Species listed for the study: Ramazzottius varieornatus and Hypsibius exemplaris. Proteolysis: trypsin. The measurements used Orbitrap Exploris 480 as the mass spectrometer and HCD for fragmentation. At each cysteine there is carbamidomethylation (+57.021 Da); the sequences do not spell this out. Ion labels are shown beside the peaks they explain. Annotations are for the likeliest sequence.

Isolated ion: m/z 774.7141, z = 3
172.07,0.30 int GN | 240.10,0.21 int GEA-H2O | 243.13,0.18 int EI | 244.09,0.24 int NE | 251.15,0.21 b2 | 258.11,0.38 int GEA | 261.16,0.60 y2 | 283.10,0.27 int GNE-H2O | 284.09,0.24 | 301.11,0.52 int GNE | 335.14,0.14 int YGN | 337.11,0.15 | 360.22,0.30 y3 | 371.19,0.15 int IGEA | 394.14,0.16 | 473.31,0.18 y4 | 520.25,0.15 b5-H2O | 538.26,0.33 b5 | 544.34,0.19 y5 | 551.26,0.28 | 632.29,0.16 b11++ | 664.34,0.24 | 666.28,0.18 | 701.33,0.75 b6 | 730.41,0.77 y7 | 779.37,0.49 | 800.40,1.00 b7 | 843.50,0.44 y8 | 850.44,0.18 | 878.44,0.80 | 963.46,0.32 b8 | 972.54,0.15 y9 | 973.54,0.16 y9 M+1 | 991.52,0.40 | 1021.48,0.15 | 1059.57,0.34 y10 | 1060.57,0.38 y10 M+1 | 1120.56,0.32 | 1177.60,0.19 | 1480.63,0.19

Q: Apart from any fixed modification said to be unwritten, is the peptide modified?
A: No, nothing to report.

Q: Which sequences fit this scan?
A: HIDTAYVYGNESEIGEALVNK, 0.99